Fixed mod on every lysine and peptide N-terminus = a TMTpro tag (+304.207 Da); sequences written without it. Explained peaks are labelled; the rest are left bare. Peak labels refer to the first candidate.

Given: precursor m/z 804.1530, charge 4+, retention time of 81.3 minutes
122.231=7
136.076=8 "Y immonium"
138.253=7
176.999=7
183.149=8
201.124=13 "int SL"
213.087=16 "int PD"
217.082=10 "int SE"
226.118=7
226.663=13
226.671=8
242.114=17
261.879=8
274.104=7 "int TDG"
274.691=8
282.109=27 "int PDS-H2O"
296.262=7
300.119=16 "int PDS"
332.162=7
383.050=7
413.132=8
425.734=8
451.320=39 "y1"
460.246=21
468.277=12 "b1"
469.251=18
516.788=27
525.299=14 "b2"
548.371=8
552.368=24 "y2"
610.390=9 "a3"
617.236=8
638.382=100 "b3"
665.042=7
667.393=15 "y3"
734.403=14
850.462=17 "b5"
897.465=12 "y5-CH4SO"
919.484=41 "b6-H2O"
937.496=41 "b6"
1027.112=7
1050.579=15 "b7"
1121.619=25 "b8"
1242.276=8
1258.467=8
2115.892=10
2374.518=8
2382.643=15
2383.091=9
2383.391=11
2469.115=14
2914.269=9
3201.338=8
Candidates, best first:
  YGLPDSLAILSEMGEVTDGM[Oxidation]M[Oxidation]DTK: 0.35
  YGLPDSLAILSEM[Oxidation]GEVTDGM[Oxidation]MDTK: 0.25
  YGLPDSLAILSEM[Oxidation]GEVTDGMM[Oxidation]DTK: 0.25
The doubt is over which residue is modified.
Observed mass: 3212.583 Da

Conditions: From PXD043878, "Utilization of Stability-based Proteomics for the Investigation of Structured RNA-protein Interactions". The sample under study is from Homo sapiens. Sample details: strain: LNCaP; material: nuclear lysate. Digestion enzyme: trypsin. The instrument was Orbitrap Exploris 480, and the fragmentation method was HCD.